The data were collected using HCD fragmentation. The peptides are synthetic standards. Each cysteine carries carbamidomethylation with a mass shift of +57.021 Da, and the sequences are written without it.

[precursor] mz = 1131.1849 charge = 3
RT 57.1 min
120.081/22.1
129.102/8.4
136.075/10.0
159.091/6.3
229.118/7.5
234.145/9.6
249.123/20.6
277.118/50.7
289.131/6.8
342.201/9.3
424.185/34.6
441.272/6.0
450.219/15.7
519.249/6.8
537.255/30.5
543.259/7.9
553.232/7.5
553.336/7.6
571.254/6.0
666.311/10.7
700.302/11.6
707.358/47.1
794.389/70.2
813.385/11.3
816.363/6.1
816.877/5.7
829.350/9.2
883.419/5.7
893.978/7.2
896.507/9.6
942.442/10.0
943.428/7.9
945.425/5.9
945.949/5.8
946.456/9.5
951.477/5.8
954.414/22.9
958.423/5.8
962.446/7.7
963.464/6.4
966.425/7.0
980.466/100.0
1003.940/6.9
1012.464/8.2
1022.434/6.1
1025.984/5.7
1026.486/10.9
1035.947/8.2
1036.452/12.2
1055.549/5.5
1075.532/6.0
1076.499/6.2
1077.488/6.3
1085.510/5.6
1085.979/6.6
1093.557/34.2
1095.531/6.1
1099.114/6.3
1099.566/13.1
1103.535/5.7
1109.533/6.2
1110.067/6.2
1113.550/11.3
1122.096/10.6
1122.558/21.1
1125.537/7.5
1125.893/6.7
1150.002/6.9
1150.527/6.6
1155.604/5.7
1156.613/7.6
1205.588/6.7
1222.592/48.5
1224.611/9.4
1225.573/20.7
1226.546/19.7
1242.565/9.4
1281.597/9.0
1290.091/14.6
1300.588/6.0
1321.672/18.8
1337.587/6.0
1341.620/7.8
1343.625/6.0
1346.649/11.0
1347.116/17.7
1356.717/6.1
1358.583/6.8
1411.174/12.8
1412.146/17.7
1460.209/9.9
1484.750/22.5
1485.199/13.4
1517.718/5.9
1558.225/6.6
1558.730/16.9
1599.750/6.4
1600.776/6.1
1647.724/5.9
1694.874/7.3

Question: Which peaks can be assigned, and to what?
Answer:
* 980.466 = y9
* 794.389 = y8
* 277.118 = b2
* 1222.592 = y11
* 707.358 = y7
* 424.185 = b3
* 1093.557 = y10
* 537.255 = y5
* 954.414 = b15 2+
* 1484.750 = y13
* 120.081 = Imm-F
* 1225.573 = y21 2+
* 249.123 = a2
* 1321.672 = y12
* 1558.730 = y26 2+ M+1
* 450.219 = y4
* 1290.091 = y22 2+
* 1411.174 = y24 2+
* 1036.452 = b16 2+ M+1
* 700.302 = b5
* 813.385 = b6
* 1346.649 = y23 2+
* 1026.486 = y17 2+ M+1
* 136.075 = Imm-Y
* 942.442 = b7
* 234.145 = y2
* 946.456 = y16 2+ M+1
* 129.102 = y1-H2O
* 1035.947 = b16 2+
* 543.259 = a4
* 1341.620 = b11
* 962.446 = y9-H2O
* 229.118 = internal EV
* 553.232 = internal EFFE
* 1150.002 = b18 2+
* 519.249 = y5-H2O
* 1205.588 = y11-NH3
* 1558.225 = y26 2+
* 1599.750 = y14
* 159.091 = Imm-W
* 571.254 = b4
* 1075.532 = y10-H2O
* 945.425 = b15-H2O 2+
* 945.949 = y16 2+
* 1025.984 = y17 2+

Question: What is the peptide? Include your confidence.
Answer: FEFFELEGNEVCKYDYVEIWSGLSSESK
Probability correct: 99%

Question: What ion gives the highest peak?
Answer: That's y9 at m/z 980.466, in other words the last 9 residues (WSGLSSESK), charge 1+.

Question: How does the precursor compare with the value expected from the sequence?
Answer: We calculate m/z 1131.1832, so the error is +1.5 ppm.